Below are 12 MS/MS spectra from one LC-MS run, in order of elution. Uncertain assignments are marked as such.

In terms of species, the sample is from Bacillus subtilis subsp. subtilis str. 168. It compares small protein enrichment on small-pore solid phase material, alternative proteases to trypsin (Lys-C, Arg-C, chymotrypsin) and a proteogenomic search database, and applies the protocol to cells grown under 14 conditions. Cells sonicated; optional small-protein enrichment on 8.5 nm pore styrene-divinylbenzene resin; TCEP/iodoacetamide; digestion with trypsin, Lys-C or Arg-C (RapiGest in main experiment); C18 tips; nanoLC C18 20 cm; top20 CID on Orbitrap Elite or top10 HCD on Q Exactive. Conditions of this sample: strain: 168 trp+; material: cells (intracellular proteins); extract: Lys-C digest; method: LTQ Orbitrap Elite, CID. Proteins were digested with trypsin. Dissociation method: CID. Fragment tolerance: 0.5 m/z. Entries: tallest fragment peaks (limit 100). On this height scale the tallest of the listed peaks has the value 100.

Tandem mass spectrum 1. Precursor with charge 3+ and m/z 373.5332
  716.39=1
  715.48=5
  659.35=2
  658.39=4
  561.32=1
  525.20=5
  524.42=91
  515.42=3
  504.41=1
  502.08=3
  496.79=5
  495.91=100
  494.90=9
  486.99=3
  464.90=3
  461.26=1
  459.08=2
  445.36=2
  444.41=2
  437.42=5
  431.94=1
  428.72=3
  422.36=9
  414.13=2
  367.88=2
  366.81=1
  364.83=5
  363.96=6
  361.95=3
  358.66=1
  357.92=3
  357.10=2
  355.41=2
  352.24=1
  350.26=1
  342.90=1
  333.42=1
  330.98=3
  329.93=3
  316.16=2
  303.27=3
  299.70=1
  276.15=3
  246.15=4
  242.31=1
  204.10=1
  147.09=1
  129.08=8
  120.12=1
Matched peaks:
246.15,y2+ +VK
658.39,y6+
329.93,y6++
422.36,y7++ +K[+57.0215]
495.91,y8++ +F
524.42,y9++ +G
276.15,b3+ +AGF
437.42,b8++
659.35,y6+ M+1
Likeliest peptide: AGFK[+57.0215]PGEEVK
Confidence in the match: 60%
Alternatives: AGFKPGEE[+57.0215]VK (prob. 10%)
The doubt is over which residue is modified.

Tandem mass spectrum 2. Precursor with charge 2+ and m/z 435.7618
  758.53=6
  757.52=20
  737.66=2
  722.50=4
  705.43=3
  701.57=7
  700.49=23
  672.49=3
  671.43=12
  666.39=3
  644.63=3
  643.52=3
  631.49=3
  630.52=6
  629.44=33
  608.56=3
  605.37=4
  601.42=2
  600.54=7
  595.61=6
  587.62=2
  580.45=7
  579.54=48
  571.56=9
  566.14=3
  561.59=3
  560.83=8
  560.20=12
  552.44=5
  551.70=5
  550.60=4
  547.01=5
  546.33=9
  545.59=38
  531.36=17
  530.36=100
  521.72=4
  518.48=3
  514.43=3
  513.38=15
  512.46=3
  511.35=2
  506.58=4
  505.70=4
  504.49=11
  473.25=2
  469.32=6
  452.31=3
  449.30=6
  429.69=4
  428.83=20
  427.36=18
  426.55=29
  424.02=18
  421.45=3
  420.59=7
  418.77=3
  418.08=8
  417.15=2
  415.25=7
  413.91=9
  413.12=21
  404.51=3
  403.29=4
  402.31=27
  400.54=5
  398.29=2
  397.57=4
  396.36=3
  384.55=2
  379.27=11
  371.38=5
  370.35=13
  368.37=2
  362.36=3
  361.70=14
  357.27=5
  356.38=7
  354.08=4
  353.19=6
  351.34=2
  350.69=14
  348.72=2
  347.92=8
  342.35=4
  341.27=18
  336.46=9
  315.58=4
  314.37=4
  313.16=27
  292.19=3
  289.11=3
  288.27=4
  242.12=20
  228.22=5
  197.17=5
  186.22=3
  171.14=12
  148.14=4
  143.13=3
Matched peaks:
288.27,y2+ +RL
402.31,y3+ +N
530.36,y4+ +Q
629.44,y5+ +V
700.49,y6+ +A
350.69,y6++
757.52,y7+ +G
379.27,y7++
171.14,b2+ +LG
242.12,b3+ +A
341.27,b4+ +V
469.32,b5+ +Q
452.31,b5-NH3+
143.13,a2+
403.29,y3+ M+1
531.36,y4+ M+1
630.52,y5+ M+1
701.57,y6+ M+1
758.53,y7+ M+1
Likeliest peptide: LGAVQNRL
Confidence in the match: 99%

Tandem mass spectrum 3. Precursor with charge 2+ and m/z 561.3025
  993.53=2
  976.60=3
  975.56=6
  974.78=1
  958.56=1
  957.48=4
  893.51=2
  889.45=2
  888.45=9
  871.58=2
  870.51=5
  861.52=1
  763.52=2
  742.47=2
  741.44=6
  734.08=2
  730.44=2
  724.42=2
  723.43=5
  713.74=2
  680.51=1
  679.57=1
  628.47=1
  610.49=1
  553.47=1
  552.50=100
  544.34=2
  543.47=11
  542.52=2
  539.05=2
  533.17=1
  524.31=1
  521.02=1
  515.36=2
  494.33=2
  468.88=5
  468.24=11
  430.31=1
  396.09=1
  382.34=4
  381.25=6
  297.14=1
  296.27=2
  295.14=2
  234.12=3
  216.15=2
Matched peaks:
234.12,y2+ +SK
381.25,y3+ +F
468.24,y8++
741.44,b6+
888.45,b7+ +F
975.56,b8+ +S
723.43,b6-H2O+
870.51,b7-H2O+
957.48,b8-H2O+
552.50,parent-H2O++
742.47,b6+ M+1
871.58,b7-H2O+ M+1
889.45,b7+ M+1
976.60,b8+ M+1
Likeliest peptide: E[+57.0215]GDRIIFSK
Confidence in the match: 65%
Alternatives: EGD[+57.0215]RIIFSK (prob. 10%)
The doubt is over which residue is modified.

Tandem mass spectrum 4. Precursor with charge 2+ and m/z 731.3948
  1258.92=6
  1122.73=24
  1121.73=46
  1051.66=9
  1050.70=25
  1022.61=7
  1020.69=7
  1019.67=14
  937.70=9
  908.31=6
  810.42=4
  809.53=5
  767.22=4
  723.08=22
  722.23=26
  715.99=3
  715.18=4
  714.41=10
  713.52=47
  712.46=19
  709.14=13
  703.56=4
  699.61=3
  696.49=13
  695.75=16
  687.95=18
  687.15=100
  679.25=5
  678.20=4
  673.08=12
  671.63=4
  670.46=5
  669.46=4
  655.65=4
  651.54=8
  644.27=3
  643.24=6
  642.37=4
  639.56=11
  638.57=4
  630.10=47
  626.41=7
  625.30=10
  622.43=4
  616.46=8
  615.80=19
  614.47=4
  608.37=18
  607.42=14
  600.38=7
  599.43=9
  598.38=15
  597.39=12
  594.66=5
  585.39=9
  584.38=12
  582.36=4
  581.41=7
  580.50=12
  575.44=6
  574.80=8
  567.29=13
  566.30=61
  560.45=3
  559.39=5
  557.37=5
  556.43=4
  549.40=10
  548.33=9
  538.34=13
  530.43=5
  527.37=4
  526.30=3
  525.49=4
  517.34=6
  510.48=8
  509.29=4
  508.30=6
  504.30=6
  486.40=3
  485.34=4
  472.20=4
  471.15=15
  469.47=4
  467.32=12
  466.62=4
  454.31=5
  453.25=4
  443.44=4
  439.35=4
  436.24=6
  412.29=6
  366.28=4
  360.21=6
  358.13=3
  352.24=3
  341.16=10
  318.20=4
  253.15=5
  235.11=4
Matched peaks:
341.16,y3+ +HNA
412.29,y4+ +A
525.49,y5+ +I
1019.67,y9+
574.80,y10++ +E
639.56,y11++ +E
443.44,b4+
937.70,b8+
1050.70,b9+ +I
1121.73,b10+ +A
1258.92,b11+ +H
630.10,b11++
508.30,y5-NH3+
687.15,b12++ or y12-H2O++
1020.69,y9+ M+1
1051.66,b9+ M+1
1122.73,b10+ M+1
Likeliest peptide: ALEEPIRQIAHNA
Confidence in the match: 98%

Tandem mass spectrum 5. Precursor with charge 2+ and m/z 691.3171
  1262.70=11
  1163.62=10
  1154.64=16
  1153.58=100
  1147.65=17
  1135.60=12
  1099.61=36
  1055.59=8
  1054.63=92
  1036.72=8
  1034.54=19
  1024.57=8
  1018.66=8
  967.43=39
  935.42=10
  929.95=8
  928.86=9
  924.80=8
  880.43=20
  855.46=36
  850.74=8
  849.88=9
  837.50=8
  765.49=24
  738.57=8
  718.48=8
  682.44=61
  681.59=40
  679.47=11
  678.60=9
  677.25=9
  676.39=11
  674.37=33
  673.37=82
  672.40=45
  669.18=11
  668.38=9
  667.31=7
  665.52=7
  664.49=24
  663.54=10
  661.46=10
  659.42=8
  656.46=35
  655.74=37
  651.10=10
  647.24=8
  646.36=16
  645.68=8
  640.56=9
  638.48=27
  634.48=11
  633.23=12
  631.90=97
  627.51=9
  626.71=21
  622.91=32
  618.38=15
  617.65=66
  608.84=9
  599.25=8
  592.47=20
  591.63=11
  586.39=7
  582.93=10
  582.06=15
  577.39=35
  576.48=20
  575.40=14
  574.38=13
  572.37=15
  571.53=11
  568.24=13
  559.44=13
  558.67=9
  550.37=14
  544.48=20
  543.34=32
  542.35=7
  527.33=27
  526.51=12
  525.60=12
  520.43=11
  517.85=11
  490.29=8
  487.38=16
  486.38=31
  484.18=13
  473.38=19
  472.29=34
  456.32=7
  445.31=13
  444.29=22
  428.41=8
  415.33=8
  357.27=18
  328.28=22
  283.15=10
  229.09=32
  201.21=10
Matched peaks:
283.15,y2+ +YT
527.33,y4+ +PF
664.49,y5+ +H
765.49,y6+ +T
880.43,y7+ +D
967.43,y8+ +S
1054.63,y9+ +S
1153.58,y10+ +V
577.39,y10++
229.09,b2+ +VE
328.28,b3+ +V
415.33,b4+ +S
718.48,b7+ +SDT
855.46,b8+ +H
1099.61,b10+ +PF
1262.70,b11+ +Y
631.90,b11++
646.36,y5-H2O+
1135.60,y10-H2O+
599.25,b6-H2O+
837.50,b8-H2O+
201.21,a2+
484.18,b5-H2O+ or y8++
682.44,parent-H2O++
647.24,y5-H2O+ M+1
665.52,y5+ M+1
1055.59,y9+ M+1
1154.64,y10+ M+1
Likeliest peptide: VEVSSDTHPFYT
Confidence in the match: 99%

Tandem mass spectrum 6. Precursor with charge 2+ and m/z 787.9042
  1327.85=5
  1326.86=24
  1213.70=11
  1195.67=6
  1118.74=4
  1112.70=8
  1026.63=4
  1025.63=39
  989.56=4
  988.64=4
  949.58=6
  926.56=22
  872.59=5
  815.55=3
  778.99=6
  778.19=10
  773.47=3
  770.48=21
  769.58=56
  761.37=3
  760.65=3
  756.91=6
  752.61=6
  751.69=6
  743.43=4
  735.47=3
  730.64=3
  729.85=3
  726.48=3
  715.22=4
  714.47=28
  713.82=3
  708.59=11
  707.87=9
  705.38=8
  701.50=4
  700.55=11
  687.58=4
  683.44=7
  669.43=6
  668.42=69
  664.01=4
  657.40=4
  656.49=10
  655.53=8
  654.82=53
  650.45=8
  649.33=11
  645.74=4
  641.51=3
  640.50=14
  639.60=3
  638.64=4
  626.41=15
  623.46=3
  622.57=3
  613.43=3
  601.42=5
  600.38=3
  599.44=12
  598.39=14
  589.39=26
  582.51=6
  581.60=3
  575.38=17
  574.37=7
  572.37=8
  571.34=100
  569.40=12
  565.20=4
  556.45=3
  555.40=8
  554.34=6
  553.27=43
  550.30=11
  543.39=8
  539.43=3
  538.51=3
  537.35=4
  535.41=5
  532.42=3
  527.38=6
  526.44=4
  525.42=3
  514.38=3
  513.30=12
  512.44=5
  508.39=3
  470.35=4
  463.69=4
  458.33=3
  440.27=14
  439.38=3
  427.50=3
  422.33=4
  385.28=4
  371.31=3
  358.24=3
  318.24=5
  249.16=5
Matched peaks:
249.16,y2+ +TE
550.30,y5+ +STI
649.33,y6+ +V
949.58,y10+
527.38,b5+
626.41,b6+ +V
683.44,b7+ +G
770.48,b8+ +S
926.56,b10+ +GV
1025.63,b11+ +V
513.30,b11++
1112.70,b12+ +S
1213.70,b13+ +T
1326.86,b14+ +I
714.47,b15++ +T
532.42,y5-H2O+
1195.67,b13-H2O+
598.39,a6+
1026.63,b11+ M+1
1327.85,b14+ M+1
Likeliest peptide: [+26.0157]-EGGRTVGSGVVSTITE
Confidence in the match: 85%

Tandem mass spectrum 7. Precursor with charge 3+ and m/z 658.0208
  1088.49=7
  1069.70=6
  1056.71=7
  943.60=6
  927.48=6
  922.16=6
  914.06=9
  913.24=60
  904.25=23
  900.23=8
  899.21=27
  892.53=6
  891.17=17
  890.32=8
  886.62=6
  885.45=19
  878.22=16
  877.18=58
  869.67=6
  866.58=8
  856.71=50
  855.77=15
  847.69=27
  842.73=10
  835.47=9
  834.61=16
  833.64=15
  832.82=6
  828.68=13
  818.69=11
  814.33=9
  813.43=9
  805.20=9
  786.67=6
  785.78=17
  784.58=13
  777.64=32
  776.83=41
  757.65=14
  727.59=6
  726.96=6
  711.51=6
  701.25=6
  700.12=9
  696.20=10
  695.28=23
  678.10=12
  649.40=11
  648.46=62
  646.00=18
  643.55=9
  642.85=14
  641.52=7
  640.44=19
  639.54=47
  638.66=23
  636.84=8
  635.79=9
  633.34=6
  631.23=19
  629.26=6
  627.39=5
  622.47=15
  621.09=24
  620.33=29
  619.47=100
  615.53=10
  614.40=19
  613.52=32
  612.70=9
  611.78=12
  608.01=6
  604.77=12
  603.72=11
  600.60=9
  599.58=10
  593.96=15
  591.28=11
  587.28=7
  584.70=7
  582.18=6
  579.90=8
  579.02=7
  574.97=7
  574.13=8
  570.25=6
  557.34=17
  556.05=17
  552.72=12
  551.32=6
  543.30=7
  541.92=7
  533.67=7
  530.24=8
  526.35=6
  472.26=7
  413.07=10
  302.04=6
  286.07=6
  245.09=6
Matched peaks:
869.67,y8+
678.10,y12++
619.47,y17+++
302.04,b3+ +DGE
757.65,b14++
856.71,b16++ +PT
913.24,b17++ +I
Likeliest peptide: DGEVTDDTRIRAALPTIK as its M+1 isotope
Confidence in the match: 99%

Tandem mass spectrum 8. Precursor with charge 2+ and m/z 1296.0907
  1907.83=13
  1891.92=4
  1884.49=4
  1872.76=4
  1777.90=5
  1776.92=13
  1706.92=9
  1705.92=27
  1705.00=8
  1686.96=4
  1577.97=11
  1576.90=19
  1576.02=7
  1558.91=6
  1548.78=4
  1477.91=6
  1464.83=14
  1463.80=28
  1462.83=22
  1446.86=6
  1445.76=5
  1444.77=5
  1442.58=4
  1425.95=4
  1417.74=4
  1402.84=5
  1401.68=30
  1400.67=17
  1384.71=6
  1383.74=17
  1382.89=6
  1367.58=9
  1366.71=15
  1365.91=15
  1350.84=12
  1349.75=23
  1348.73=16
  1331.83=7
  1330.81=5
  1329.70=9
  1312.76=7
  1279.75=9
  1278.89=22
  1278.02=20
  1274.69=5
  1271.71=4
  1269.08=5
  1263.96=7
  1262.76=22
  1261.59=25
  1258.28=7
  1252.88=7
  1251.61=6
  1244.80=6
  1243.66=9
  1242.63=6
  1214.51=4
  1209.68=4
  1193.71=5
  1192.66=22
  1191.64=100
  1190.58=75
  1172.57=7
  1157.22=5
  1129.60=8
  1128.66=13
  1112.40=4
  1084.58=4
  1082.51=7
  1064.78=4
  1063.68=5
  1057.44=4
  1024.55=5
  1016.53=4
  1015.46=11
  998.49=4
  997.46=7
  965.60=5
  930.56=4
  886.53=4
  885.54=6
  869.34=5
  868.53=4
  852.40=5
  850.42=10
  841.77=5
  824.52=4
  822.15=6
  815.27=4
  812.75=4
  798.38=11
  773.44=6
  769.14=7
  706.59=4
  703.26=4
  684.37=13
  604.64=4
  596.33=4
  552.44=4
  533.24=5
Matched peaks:
533.24,y5+
604.64,y6+ +A
850.42,y8+ +DM
965.60,y9+ +D
1190.58,y11+ +PQ
1261.59,y12+ +A
1348.73,y13+ +S
1463.80,y14+ +N[+0.9840]
1576.90,y15+ +L
1705.92,y16+ +E
1776.92,y17+ +A
1907.83,y18+ +M
684.37,b7+
1015.46,b10+ +MAE
1128.66,b11+ +L
1243.66,b12+ +N[+0.9840]
1401.68,b14+ +SA
1172.57,y11-H2O+
1445.76,y14-H2O+
1558.91,y15-H2O+
596.33,b6-NH3+
798.38,b8-NH3+
868.53,b9-H2O+
997.46,b10-H2O+
1312.76,b13-H2O+
1383.74,b14-H2O+
1016.53,b10+ M+1
1129.60,b11+ M+1
1262.76,y12+ M+1
1402.84,b14+ M+1
1464.83,y14+ M+1
1577.97,y15+ M+1
1706.92,y16+ M+1
1777.90,y17+ M+1
Likeliest peptide: ALDQANAMAELN[+0.9840]SAPQDDMADLSAK
Confidence in the match: 80%

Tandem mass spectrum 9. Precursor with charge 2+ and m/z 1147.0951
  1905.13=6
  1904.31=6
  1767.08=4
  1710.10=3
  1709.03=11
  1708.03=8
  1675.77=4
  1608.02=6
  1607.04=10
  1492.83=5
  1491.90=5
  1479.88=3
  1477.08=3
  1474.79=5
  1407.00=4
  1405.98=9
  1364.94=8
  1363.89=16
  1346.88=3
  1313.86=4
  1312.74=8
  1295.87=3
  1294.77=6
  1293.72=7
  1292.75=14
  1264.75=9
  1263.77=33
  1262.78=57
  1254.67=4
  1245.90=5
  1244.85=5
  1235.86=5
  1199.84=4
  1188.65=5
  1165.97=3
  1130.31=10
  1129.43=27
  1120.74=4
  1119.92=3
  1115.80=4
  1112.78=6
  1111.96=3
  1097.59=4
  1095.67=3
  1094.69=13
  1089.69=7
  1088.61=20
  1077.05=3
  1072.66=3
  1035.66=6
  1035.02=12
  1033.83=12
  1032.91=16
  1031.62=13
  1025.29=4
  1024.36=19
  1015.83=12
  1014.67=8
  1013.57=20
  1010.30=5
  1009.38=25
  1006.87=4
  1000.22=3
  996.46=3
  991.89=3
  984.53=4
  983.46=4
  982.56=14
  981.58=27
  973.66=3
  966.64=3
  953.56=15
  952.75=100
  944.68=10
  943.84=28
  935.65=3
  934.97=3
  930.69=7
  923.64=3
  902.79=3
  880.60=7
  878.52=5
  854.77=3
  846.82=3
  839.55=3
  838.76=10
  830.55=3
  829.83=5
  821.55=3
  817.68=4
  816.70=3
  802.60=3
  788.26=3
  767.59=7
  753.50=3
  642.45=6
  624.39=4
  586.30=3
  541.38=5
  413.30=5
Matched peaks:
767.59,y7+
880.60,y8+ +L
981.58,y9+ +T
1094.69,y10+ +L
1262.78,y12+ +PA
1363.89,y13+ +T
1491.90,y14+ +Q
1607.04,y15+ +D
1708.03,y16+ +T
952.75,y18++ +PV
1009.38,y19++ +L
586.30,b5+
802.60,b7+ +TD
930.69,b8+ +Q
1031.62,b9+ +T
1199.84,b11+ +PA
1312.74,b12+ +L
1244.85,y12-H2O+
1346.88,y13-NH3+
1474.79,y14-NH3+
1013.57,b9-H2O+
982.56,y9+ M+1
1095.67,y10+ M+1
1263.77,y12+ M+1
1313.86,b12+ M+1
1364.94,y13+ M+1
1492.83,y14+ M+1
1608.02,y15+ M+1
Likeliest peptide: EFLPVTDQTPALTLHEGNTPL
Confidence in the match: 99%

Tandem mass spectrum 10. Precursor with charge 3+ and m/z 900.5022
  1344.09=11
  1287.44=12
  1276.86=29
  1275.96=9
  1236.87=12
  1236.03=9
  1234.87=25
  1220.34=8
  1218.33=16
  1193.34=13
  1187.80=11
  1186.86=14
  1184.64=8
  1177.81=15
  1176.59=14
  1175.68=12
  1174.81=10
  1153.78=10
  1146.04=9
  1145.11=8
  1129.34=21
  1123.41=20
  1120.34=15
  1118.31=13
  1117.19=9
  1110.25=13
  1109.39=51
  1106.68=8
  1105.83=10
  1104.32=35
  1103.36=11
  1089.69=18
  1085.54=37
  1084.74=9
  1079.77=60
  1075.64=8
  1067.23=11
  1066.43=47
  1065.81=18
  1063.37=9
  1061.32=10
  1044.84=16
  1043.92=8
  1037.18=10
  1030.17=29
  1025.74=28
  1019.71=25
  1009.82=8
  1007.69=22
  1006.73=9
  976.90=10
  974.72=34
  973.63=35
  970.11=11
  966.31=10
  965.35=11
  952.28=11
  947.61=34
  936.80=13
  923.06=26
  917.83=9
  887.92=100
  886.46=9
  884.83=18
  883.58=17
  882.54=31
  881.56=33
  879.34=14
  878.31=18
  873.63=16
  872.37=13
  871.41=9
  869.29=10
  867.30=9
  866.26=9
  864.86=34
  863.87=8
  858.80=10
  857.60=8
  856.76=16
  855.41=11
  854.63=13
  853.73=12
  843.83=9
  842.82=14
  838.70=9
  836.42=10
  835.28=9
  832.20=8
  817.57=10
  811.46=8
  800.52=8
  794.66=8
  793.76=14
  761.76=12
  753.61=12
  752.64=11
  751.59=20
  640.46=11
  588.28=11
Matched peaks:
751.59,y6+
864.86,y7+ +I
1177.81,y10+ +ANQ
887.92,y15++
973.63,y17++ +TA
1030.17,y18++ +I
1079.77,y19++ +V
1129.34,y20++ +V
1193.34,y21++ +Q
753.61,b7+
854.63,b8+ +T
761.76,b14++
1220.34,b22++
1276.86,b23++ +L
640.46,b6+ or b12++
1120.34,b20++ or y20-H2O++
752.64,y6+ M+1
Likeliest peptide: DVVQVVITAPTRELANQIYQEALK as its M+1 isotope
Confidence in the match: 99%

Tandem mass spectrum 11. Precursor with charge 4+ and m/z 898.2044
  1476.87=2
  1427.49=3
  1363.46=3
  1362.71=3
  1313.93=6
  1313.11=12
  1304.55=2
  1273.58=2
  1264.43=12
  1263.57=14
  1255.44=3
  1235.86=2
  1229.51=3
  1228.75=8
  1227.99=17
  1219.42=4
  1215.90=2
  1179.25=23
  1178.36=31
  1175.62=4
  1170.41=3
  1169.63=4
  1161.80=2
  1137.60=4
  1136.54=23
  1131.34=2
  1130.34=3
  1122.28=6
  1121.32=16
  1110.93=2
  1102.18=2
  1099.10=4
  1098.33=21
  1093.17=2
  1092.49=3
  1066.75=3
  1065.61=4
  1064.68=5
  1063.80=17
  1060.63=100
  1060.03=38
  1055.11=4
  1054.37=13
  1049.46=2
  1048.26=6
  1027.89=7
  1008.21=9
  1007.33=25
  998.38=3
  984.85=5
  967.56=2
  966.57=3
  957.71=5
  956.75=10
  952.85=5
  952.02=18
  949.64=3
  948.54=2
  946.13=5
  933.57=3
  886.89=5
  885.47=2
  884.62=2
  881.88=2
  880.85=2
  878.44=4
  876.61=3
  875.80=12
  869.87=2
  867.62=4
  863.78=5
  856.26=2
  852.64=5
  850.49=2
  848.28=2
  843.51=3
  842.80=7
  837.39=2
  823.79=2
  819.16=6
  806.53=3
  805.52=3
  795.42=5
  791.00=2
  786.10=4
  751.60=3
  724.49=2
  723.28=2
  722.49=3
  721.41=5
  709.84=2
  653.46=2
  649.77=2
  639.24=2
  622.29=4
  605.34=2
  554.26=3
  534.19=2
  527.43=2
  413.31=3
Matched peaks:
527.43,y5+
805.52,y7+ +YD
956.75,y17++
1007.33,y18++ +T
1063.80,y19++ +L
1121.32,y20++ +D
1178.36,y21++ +N
1227.99,y22++ +V
1313.11,y24++ +VA
875.80,y24+++
1060.03,y29+++
1098.33,y30+++ +N
413.31,b4+
966.57,b9+
1136.54,b11+ +VA
622.29,b6-NH3+
1263.57,y23++ or b24-H2O++
967.56,b9+ M+1
1137.60,b11+ M+1
Likeliest peptide: ALNNPEVEVVAVNDLTDANMLAHLLQYDSVHGK
Confidence in the match: 99%

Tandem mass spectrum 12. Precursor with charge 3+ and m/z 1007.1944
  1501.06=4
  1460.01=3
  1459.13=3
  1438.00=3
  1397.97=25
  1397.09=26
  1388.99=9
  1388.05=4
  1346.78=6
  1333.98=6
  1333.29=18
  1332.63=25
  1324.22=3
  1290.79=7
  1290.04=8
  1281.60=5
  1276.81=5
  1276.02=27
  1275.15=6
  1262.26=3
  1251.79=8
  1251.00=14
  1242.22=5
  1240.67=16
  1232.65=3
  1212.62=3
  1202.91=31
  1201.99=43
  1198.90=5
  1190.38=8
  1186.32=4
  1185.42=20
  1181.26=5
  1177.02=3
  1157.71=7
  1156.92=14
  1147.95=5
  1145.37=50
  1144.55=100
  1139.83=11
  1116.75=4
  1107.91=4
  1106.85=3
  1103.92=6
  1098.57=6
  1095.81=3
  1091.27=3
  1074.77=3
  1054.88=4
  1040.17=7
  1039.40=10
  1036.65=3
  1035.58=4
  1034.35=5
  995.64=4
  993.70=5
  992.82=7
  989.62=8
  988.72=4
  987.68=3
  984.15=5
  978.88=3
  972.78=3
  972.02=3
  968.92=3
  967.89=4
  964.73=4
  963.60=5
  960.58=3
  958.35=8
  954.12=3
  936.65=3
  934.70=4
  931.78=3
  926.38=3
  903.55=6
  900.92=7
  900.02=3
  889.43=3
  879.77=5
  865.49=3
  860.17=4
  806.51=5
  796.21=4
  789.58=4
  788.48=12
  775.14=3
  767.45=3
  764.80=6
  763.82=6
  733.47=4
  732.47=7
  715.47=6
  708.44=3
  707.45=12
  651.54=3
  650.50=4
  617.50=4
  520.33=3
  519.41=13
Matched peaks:
788.48,y8+
903.55,y9+ +D
958.35,y18++
1039.40,y19++ +Y
1144.55,y21++ +PI
1201.99,y22++ +D
1276.02,y23++ +F
1332.63,y24++ +N
1397.09,y25++ +E
732.47,b6+
789.58,y8+ M+1
Likeliest peptide: ILENFDPIYDATVVQRLQ[+0.9840]DAEAVTIGK
Confidence in the match: 95%